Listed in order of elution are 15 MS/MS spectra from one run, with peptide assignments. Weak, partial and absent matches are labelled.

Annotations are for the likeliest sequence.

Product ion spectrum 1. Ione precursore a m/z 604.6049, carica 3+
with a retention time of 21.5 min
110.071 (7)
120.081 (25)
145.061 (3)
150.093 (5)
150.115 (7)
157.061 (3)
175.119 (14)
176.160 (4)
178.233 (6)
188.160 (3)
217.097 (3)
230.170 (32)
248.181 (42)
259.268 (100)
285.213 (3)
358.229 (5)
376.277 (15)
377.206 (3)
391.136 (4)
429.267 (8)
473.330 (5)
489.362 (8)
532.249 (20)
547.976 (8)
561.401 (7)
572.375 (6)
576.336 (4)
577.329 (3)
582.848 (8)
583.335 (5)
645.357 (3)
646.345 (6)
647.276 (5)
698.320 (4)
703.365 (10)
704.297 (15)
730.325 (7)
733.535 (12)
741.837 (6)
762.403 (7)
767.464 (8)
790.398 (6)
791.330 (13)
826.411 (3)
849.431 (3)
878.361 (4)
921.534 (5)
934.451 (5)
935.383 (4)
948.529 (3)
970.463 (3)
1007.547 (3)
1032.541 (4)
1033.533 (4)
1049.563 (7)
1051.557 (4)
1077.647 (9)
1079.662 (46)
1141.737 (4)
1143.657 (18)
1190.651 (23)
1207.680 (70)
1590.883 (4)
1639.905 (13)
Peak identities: no ion series assigned
First choice: unassigned

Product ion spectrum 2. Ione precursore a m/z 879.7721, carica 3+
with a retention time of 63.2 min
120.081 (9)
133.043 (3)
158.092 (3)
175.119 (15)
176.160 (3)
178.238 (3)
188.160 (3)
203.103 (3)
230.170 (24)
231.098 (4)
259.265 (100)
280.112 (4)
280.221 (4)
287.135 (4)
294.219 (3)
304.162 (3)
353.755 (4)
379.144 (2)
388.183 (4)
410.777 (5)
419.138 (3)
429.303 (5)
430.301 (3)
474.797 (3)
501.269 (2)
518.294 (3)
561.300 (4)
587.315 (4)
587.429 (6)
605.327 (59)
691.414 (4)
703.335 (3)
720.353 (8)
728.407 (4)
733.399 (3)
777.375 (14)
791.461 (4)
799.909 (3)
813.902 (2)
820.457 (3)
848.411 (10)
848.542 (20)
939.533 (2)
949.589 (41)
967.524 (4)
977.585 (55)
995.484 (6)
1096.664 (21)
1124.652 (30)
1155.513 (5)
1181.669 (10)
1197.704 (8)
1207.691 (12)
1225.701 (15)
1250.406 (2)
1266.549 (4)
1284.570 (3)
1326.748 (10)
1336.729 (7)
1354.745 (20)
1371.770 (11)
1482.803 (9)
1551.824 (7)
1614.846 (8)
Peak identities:
ion	m/z
y1	175.119
y2	304.162
y4	518.294
y5	605.327
y6	720.353
y7	777.375
y8	848.411
y9	995.484
y10	1155.513
b1	587.429
b1^2+	294.219
b3	848.542
b4	977.585
b5	1124.652
b6	1225.701
b7	1354.745
b8	1482.803
y1-17	158.092
y2-17	287.135
y3-17	388.183
y4-17	501.269
y5-18	587.315
y11-17	1266.549
b6-18	1207.691
b7-18	1336.729
b8-17^2+	733.399
a4	949.589
a5	1096.664
a6	1197.704
a7	1326.748
internal-TE-28	203.103
internal-TE	231.098
internal-C[+57.0215]FA	379.144
F immonium	120.081
C(cam) immonium	133.043
whole tag	230.170
First choice: [+229.1629]-K[+229.1629]FNEFTEQC[+57.0215]FAGN[+0.9840]SLTER (confidence 0.99)
Modifications: a TMT 6/10/11-plex tag on the N-terminus, a TMT 6/10/11-plex tag on K1, carbamidomethylation on C9 and deamidation on N13
Species: Bacillus subtilis

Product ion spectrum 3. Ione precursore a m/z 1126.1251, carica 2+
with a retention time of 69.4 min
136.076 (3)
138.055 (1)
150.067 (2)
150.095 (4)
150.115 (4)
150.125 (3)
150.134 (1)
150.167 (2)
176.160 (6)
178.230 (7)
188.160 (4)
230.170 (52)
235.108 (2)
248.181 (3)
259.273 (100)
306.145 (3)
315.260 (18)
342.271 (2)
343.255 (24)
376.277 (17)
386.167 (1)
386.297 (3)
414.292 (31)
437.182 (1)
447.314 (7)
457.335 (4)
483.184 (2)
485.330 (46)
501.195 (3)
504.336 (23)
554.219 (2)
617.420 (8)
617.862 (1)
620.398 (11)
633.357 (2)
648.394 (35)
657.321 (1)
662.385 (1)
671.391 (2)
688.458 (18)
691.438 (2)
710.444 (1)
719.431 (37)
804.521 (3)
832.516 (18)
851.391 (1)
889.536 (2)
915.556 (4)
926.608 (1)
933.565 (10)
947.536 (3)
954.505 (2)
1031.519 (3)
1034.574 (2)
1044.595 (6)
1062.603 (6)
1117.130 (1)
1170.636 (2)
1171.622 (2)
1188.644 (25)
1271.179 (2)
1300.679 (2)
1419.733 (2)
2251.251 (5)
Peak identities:
ion	m/z
y1	376.277
y2	447.314
y3	504.336
y4	617.420
y5	688.458
y8	947.536
y9	1034.574
y11	1188.644
y18^2+	954.505
b1	343.255
b2	414.292
b3	485.330
b4	648.394
b5	719.431
b6	832.516
b7	933.565
b8	1062.603
y11-18	1170.636
y11-17	1171.622
b7-18	915.556
b8-18	1044.595
a1	315.260
a2	386.297
a3	457.335
a4	620.398
a5	691.438
a6	804.521
internal-AY	235.108
internal-AAY	306.145
internal-PGSGS	386.167
internal-PGSGSD	501.195
Y immonium	136.076
whole tag	230.170
First choice: [+229.1629]-IAAYALTEPGSGSDALGAK[+229.1629] at M+1 (confidence 0.99)
Modifications: a TMT 6/10/11-plex tag on the N-terminus and a TMT 6/10/11-plex tag on K19
Species: Bacillus subtilis

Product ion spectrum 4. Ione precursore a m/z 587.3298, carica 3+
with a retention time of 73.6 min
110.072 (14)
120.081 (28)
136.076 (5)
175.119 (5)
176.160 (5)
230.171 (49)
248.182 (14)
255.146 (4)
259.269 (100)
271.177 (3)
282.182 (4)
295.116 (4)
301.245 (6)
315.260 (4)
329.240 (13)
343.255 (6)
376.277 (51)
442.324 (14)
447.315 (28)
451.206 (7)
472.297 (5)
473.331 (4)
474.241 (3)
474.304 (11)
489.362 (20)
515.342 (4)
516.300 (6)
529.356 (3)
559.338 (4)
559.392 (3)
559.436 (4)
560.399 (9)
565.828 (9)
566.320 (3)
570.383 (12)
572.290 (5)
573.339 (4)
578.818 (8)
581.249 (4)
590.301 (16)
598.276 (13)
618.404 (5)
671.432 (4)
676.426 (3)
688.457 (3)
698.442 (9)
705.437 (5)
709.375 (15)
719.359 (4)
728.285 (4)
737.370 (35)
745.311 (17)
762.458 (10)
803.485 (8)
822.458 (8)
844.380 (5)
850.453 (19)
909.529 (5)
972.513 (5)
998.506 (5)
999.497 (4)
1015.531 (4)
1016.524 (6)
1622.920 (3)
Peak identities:
ion	m/z
y1	376.277
y2	489.362
y3	618.404
y4	705.437
y5	762.458
y6	909.529
b4	590.301
b5	737.370
b6	850.453
b4-18	572.290
b5-18	719.359
a5	709.375
a6	822.458
F immonium	120.081
whole tag	230.171
First choice: [+229.1629]-EGSSFLFGSEIK[+229.1629] at M+1 (confidence 0.99)
Modifications: a TMT 6/10/11-plex tag on the N-terminus and a TMT 6/10/11-plex tag on K12
Species: Bacillus subtilis

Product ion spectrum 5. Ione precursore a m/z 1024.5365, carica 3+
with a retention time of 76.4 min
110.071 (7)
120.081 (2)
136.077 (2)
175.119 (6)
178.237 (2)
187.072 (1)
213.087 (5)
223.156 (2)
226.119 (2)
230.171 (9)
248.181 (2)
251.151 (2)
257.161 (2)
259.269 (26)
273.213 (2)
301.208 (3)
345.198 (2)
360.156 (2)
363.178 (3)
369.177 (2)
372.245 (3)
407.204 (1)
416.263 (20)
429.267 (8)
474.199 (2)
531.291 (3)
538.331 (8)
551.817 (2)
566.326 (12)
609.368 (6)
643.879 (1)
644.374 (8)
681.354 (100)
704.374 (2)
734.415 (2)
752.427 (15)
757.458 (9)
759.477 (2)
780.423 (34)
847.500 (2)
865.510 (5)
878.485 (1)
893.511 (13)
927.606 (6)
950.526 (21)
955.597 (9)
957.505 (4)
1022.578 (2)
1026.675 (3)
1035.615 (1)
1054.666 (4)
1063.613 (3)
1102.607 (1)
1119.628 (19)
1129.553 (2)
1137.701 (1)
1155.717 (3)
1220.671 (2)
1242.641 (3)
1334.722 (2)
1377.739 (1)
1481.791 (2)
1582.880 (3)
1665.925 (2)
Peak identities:
ion	m/z
y1	175.119
y4	416.263
y5	531.291
y6	644.374
y7	757.458
y9	1022.578
y10	1119.628
y11	1220.671
y12	1334.722
y13	1481.791
b1	301.208
b2	372.245
b3	429.267
b4	566.326
b5	681.354
b6	780.423
b7	893.511
b8	950.526
b9	1063.613
b13	1377.739
y2-17	257.161
b10-18^2+	551.817
a1	273.213
a4	538.331
a6	752.427
a7	865.510
a9	1035.615
internal-GE	187.072
internal-PD	213.087
internal-HI-28	223.156
internal-PQ	226.119
internal-HI	251.151
internal-PDF	360.156
internal-PQH	363.178
internal-PDFN	474.199
internal-PQHIID	704.374
H immonium	110.071
F immonium	120.081
whole tag	230.171
First choice: [+229.1629]-AAGHDVIGLGAGEPDFNTPQHIIDAAVR at M+1 (confidence 0.99)
Modifications: a TMT 6/10/11-plex tag on the N-terminus
Species: Bacillus subtilis

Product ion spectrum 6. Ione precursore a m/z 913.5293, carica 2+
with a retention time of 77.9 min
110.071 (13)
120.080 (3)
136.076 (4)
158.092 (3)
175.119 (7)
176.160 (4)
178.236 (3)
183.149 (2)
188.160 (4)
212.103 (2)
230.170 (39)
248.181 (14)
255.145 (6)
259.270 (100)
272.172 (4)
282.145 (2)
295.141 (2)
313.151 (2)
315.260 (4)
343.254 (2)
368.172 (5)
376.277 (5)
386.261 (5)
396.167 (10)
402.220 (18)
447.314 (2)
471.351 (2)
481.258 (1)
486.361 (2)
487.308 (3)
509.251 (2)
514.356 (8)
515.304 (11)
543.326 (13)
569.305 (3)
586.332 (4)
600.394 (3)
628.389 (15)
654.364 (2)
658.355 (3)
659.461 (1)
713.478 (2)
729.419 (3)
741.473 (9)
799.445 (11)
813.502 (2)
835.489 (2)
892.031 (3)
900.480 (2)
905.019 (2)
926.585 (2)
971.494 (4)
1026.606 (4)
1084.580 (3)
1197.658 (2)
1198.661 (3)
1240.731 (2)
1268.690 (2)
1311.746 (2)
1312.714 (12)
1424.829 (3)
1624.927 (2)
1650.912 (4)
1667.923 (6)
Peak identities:
ion	m/z
y1	175.119
y6	586.332
y8	799.445
y10	971.494
y11	1084.580
y12	1197.658
b2	402.220
b3	515.304
b4	628.389
b5	741.473
b8	1026.606
y1-17	158.092
y6-17	569.305
a3	487.308
a4	600.394
a5	713.478
internal-PGG	212.103
internal-PGGT	313.151
whole tag	230.170
y12 iso1	1198.661
First choice: [+229.1629]-GDLLLIGDVNPGGTVR at M+1 (confidence 0.99)
Modifications: a TMT 6/10/11-plex tag on the N-terminus
Species: Bacillus subtilis

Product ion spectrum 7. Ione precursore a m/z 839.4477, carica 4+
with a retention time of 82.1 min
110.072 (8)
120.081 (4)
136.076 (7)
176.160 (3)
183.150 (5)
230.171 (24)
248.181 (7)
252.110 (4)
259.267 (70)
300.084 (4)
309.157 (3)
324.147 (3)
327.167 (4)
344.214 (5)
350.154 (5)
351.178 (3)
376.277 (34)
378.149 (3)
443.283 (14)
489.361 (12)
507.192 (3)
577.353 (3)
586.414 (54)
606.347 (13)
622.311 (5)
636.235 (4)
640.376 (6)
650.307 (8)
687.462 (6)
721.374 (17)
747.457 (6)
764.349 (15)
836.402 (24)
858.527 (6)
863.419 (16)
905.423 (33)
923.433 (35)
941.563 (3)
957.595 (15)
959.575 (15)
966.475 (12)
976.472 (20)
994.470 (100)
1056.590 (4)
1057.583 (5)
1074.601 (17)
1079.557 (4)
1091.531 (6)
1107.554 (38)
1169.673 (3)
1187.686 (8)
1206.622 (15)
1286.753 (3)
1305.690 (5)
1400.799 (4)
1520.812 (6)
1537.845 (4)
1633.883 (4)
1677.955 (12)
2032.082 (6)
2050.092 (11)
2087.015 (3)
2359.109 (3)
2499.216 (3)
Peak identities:
ion	m/z
y1	376.277
y2	489.361
y3	586.414
y4	687.462
y6	858.527
y7	959.575
y8	1074.601
y9	1187.686
y10	1286.753
y11	1400.799
y12	1537.845
y17	2050.092
b1	344.214
b2	443.283
b3	606.347
b4	721.374
b5	836.402
b6	923.433
b7	994.470
b8	1107.554
b9	1206.622
b10	1305.690
y7-18	941.563
y8-18	1056.590
y8-17	1057.583
y9-18	1169.673
y17-18	2032.082
b6-18	905.423
a7	966.475
a8	1079.557
internal-HN	252.110
internal-WH	324.147
internal-PAGT	327.167
internal-HNV	351.178
internal-PAGTWH	650.307
H immonium	110.072
Y immonium	136.076
whole tag	230.171
First choice: [+229.1629]-NVYDDSAIVVPAGTWHNVIN[+0.9840]TGNTPLK[+229.1629] (confidence 0.99)
Modifications: a TMT 6/10/11-plex tag on the N-terminus, deamidation on N20 and a TMT 6/10/11-plex tag on K27
Species: Bacillus subtilis

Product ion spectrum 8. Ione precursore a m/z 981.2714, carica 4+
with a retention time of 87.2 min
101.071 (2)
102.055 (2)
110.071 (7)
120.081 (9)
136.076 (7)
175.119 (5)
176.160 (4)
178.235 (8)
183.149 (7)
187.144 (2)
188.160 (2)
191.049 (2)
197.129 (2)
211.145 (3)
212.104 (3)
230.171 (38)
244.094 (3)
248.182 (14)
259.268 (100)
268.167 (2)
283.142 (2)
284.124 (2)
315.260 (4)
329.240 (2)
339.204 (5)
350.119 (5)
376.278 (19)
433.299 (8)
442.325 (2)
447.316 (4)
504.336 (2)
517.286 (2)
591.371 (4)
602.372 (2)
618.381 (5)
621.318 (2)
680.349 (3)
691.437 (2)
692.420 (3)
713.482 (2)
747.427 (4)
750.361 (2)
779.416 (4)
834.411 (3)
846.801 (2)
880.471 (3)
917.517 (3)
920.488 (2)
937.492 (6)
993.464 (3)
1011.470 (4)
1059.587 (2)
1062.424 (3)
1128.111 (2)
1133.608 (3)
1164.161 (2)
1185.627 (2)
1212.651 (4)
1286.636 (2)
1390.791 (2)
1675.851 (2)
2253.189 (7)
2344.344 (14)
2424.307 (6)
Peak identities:
ion	m/z
y1	376.278
y2	504.336
y4	618.381
y5	747.427
y9	1286.636
b3	621.318
b4	750.361
b18	2424.307
b18^2+	1212.651
b21^3+	917.517
a1	315.260
Q immonium	101.071
E immonium	102.055
F immonium	120.081
Y immonium	136.076
whole tag	230.171
First choice: [+229.1629]-LM[+31.9898]DEPEDK[+229.1629]LPRPVGADLGLVNDYFEGGQK[+229.1629] (confidence 0.40)

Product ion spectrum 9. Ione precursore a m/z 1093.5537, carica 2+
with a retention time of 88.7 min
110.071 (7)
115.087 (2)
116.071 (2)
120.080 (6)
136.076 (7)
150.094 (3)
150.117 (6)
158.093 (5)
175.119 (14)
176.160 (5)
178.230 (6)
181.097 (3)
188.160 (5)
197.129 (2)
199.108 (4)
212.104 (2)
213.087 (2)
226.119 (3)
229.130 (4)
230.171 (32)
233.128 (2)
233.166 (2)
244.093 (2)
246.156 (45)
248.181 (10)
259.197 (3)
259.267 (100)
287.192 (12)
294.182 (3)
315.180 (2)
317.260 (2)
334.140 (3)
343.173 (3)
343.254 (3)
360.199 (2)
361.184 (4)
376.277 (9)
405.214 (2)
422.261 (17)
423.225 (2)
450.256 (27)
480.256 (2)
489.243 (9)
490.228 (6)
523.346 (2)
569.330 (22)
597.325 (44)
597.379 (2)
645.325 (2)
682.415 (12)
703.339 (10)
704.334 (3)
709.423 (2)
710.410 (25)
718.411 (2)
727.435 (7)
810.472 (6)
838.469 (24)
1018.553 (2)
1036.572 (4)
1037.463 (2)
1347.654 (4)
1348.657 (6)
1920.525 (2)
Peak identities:
ion	m/z
y1	175.119
y2	246.156
y3	361.184
y4	490.228
y9	1037.463
y12	1348.657
b1	287.192
b2	450.256
b3	597.325
b4	710.410
b5	838.469
b7	1036.572
y1-17	158.093
y2-17	229.130
y3-18	343.173
b7-18	1018.553
a1	259.197
a2	422.261
a3	569.330
a4	682.415
a5	810.472
internal-PT-18	181.097
internal-PT	199.108
internal-QP	226.119
internal-FAD	334.140
internal-PTIFAD	645.325
F immonium	120.080
Y immonium	136.076
whole tag	230.171
First choice: [+229.1629]-GYFIQPTIFADVDEN[+0.9840]AR (confidence 0.95)
Modifications: a TMT 6/10/11-plex tag on the N-terminus and deamidation on N15
Species: Bacillus subtilis

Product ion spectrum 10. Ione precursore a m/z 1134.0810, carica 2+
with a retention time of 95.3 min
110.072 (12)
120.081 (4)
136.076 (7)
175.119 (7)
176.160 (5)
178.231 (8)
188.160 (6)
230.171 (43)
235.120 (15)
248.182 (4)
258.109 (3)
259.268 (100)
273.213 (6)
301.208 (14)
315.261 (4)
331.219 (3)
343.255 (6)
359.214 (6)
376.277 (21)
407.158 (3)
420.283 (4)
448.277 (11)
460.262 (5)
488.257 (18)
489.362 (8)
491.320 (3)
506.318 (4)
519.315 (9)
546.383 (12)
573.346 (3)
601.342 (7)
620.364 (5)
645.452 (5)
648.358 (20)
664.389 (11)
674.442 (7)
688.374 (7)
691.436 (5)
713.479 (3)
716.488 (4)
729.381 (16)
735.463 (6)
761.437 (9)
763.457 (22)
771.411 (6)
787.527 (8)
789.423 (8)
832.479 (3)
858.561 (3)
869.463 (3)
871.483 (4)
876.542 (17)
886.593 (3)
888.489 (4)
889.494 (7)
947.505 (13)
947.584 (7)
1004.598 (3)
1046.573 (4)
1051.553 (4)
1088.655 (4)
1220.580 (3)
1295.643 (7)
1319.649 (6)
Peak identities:
ion	m/z
y1	175.119
y7	729.381
y11	1220.580
y12	1319.649
b1	301.208
b2	448.277
b3	519.315
b4	648.358
b5	761.437
b6	832.479
b7	947.505
b8	1046.573
a1	273.213
a2	420.283
a3	491.320
a4	620.364
H immonium	110.072
F immonium	120.081
Y immonium	136.076
whole tag	230.171
First choice: [+229.1629]-AFAELADVYVNDAFGAAHR at M+1 (confidence 0.99)
Modifications: a TMT 6/10/11-plex tag on the N-terminus
Species: Bacillus subtilis

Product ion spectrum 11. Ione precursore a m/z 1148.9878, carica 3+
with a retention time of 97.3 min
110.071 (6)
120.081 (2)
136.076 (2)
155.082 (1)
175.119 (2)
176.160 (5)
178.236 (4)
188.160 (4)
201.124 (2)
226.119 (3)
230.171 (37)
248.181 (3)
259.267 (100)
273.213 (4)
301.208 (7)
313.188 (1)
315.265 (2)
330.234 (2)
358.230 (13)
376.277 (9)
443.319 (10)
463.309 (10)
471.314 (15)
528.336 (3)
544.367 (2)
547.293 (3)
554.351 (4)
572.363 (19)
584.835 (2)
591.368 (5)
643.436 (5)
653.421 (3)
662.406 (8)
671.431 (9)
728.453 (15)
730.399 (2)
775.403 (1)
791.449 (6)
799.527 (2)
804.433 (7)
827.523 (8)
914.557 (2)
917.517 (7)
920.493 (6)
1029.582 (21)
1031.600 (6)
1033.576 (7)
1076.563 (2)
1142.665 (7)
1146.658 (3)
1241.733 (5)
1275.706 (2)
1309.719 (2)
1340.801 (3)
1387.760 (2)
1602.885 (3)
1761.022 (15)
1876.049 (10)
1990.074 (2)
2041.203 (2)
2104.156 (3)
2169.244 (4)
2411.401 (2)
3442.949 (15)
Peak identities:
ion	m/z
y1	376.277
y2	463.309
y3	591.368
y4	662.406
y5	791.449
y6	920.493
y7	1033.576
y8	1146.658
y9	1275.706
y11	1761.022
y12	1876.049
y14	2104.156
b1	301.208
b2	358.230
b3	471.314
b4	572.363
b5	671.431
b6	728.453
b7	827.523
b8	914.557
b9	1029.582
b10	1142.665
b11	1241.733
b12	1340.801
b16	2041.203
b17	2169.244
b19	2411.401
b4-18	554.351
b5-18	653.421
a1	273.213
a2	330.234
a3	443.319
a4	544.367
a5	643.436
a7	799.527
internal-TV	201.124
internal-DK[+229.1629]QE	730.399
whole tag	230.171
First choice: [+229.1629]-AGITVGVSDIVVLDDK[+229.1629]QEILEEAQSK[+229.1629] at M+1 (confidence 0.90)
Modifications: a TMT 6/10/11-plex tag on the N-terminus, a TMT 6/10/11-plex tag on K16 and a TMT 6/10/11-plex tag on K26
Species: Bacillus subtilis

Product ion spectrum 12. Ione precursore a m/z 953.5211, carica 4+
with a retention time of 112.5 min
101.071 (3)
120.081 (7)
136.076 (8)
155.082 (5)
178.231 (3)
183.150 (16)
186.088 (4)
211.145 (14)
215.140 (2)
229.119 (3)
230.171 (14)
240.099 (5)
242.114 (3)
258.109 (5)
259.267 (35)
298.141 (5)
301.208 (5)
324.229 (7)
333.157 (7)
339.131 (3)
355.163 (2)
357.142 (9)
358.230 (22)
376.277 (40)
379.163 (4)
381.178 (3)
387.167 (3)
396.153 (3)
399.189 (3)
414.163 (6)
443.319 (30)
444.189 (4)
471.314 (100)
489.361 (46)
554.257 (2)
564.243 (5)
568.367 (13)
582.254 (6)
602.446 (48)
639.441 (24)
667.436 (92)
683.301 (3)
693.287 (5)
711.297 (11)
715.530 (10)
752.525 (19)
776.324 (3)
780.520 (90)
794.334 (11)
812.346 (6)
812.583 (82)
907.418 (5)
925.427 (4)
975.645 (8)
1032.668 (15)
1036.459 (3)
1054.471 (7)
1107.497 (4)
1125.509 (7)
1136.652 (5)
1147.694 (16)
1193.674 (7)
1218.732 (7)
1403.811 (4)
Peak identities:
ion	m/z
y1	376.277
y2	489.361
y3	602.446
y4	715.530
y5	812.583
y6	975.645
y7	1032.668
y8	1147.694
y9	1218.732
y11	1403.811
b1	301.208
b2	358.230
b3	471.314
b4	568.367
b5	667.436
b6	780.520
b10	1136.652
b11	1193.674
a3	443.319
a5	639.441
a6	752.525
internal-PG	155.082
internal-IP-28	183.150
internal-GQ	186.088
internal-IP	211.145
internal-TL	215.140
internal-VE	229.119
internal-EQ-18	240.099
internal-PGS	242.114
internal-EQ	258.109
internal-PAE	298.141
internal-PII	324.229
internal-QFG	333.157
internal-GPAE	355.163
internal-PGSD	357.142
internal-PAET	399.189
internal-PGSDG	414.163
Q immonium	101.071
F immonium	120.081
Y immonium	136.076
whole tag	230.171
First choice: [+229.1629]-AGIPVIPGSDGPAETLEAVEQFGQAN[+0.9840]GYPIIIK[+229.1629] (confidence 0.90)
Modifications: a TMT 6/10/11-plex tag on the N-terminus, deamidation on N26 and a TMT 6/10/11-plex tag on K33
Species: Bacillus subtilis

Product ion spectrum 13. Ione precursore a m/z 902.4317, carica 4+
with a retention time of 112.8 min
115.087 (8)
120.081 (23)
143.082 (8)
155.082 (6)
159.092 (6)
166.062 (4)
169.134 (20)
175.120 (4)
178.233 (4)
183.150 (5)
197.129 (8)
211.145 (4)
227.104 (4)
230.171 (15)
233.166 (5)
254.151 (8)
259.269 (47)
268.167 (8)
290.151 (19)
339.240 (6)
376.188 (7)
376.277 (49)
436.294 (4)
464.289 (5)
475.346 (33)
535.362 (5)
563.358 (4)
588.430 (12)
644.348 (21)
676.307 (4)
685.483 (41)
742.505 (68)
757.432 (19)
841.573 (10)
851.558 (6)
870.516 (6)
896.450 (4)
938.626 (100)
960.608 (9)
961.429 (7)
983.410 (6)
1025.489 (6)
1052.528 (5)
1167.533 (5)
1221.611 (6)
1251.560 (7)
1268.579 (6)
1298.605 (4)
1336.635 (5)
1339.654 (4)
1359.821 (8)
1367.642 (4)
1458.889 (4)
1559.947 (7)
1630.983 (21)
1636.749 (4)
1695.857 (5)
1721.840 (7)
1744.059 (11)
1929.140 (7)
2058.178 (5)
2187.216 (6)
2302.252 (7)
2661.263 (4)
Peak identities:
ion	m/z
y1	175.120
y8	896.450
y9	1025.489
y11	1298.605
b4	644.348
b5	757.432
b6	870.516
F immonium	120.081
W immonium	159.092
whole tag	230.171
First choice: [+229.1629]-ADIDLLTSGADFDM[+15.9949]PEWLASWEEATTGVYR at M+2 (confidence 0.45); alternatively [+229.1629]-ADIDLLTSGADFDMPEW[+15.9949]LASWEEATTGVYR at M+2 (confidence 0.10)
The peaks do not settle the modification site.

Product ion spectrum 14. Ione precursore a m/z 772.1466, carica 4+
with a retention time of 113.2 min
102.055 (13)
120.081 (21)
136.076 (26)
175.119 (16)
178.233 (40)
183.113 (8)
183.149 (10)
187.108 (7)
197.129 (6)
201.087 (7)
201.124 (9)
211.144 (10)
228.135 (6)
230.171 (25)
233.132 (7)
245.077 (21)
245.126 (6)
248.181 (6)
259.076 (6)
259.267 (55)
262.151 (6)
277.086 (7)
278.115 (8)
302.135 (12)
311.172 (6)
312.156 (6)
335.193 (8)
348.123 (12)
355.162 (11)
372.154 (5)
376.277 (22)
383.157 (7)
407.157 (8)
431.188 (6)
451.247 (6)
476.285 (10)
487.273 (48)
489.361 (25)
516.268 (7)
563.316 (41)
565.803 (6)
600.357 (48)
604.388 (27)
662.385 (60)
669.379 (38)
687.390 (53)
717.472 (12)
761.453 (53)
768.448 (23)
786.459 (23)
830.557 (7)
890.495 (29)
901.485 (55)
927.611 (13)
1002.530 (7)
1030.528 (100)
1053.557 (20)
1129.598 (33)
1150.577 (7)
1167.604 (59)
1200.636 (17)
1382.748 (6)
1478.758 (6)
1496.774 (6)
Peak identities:
ion	m/z
y1	175.119
y2	262.151
y4	476.285
y5	563.316
y6	662.385
y7	761.453
y8	890.495
y9	1053.557
y10	1167.604
b3	487.273
b4	600.357
b5	687.390
b6	786.459
b7	901.485
b8	1030.528
b9	1129.598
b10	1200.636
y2-17	245.126
y10-17	1150.577
y13-17	1478.758
b5-18	669.379
b6-18	768.448
a8	1002.530
internal-IS-18	183.113
internal-SV	187.108
internal-AE	201.087
internal-IS	201.124
internal-LN	228.135
internal-DE	245.077
internal-EM[+15.9949]-18	259.076
internal-EM[+15.9949]	277.086
internal-NY	278.115
internal-SVD	302.135
internal-AEM[+15.9949]	348.123
internal-NYE	407.157
E immonium	102.055
Y immonium	136.076
whole tag	230.171
First choice: [+229.1629]-GAEISVDEVAEM[+15.9949]LNTINYEVVSTLSR at M+1 (confidence 0.90); alternatively [+229.1629]-GAEISVDEVAEM[+15.9949]LN[+0.9840]TINYEVVSTLSR (confidence 0.05)
Deamidation and a 13C precursor both add about 1 Da.
Modifications: a TMT 6/10/11-plex tag on the N-terminus and oxidation on M12
Species: Bacillus subtilis

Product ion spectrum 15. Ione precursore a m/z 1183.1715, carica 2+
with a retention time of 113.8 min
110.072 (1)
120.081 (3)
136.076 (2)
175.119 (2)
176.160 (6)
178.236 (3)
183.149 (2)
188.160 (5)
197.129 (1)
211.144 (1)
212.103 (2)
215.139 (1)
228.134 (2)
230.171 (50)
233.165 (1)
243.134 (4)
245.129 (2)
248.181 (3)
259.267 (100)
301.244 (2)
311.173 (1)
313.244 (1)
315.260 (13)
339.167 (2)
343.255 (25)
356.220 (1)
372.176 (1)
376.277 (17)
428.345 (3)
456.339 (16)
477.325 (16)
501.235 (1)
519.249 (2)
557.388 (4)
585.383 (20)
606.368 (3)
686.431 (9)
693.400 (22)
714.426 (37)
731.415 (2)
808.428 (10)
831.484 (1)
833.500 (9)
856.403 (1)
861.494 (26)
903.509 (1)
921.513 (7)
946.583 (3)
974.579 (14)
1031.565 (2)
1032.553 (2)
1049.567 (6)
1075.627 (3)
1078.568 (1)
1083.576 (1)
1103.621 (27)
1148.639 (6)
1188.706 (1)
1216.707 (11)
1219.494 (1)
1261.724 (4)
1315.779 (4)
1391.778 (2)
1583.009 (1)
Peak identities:
ion	m/z
y1	376.277
y2	477.325
y3	606.368
y4	693.400
y5	808.428
y6	921.513
y7	1049.567
y8	1148.639
y9	1261.724
b1	343.255
b2	456.339
b3	585.383
b4	714.426
b5	861.494
b6	974.579
b7	1103.621
b8	1216.707
b9	1315.779
y6-18	903.509
y7-18	1031.565
y7-17	1032.553
a1	315.260
a2	428.345
a3	557.388
a4	686.431
a5	833.500
a6	946.583
a7	1075.627
a8	1188.706
internal-LE-28	215.139
internal-VQ	228.134
internal-LE	243.134
internal-LEL	356.220
internal-LEE	372.176
internal-LEEF	519.249
F immonium	120.081
whole tag	230.171
First choice: [+229.1629]-LLEEFLELVQIDSETK[+229.1629] at M+1 (confidence 0.99)
Modifications: a TMT 6/10/11-plex tag on the N-terminus and a TMT 6/10/11-plex tag on K16
Species: Bacillus subtilis

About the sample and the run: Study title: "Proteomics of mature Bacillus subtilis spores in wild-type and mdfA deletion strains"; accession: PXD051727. The sample was taken from Bacillus subtilis PY79. The study asks how metabolic differentiation during sporulation, which depends on the mdfA (yjbA) gene, affects the proteome of mature Bacillus subtilis spores. Wild-type and mdfA deletion spores were labelled with two TMT10plex tags (129C and 130N), combined, and split into eight high-pH reversed-phase fractions. The sample: strain: PY79; material: mature spores; extract: high pH reversed-phase peptide fraction; fraction: 4. Protease for the digest: trypsin. The mass spectrometer used for acquisition was Orbitrap Fusion.